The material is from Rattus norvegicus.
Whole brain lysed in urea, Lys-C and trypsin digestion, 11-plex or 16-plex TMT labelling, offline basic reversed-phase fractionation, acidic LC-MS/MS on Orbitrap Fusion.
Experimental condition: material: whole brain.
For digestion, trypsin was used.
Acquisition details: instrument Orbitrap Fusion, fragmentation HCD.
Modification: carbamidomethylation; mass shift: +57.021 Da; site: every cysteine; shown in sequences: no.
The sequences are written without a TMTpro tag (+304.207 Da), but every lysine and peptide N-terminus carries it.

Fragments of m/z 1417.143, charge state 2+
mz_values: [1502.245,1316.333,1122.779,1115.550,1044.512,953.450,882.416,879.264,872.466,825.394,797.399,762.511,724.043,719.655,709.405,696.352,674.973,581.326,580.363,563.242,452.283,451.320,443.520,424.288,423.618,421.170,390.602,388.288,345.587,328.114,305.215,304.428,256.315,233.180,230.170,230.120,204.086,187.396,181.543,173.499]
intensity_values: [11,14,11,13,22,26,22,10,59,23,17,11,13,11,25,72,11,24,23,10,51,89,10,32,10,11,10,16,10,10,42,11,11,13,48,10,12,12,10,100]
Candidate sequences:
1. FEDEGAGFEESSEAGDYEEK | 0.99
Modified residues: only the fixed ones; Chemical formula: C110[13C]14H179N23[15N]4O48; Matched intensity: 57%; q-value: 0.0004; Protein match: Microtubule-associated protein 1B (Map1b, P15205); Residues: 919-938; Taxon: Rattus norvegicus
Peak assignments: 451.320: y1, 696.352: b3, 872.466: y4, 452.283: b1, 305.215: cleaved tag, 424.288: a1, 953.450: b6, 709.405: y3, 581.326: b2, 825.394: b4, 580.363: y2, 882.416: b5, 1044.512: y6, 797.399: a4, 1115.550: y7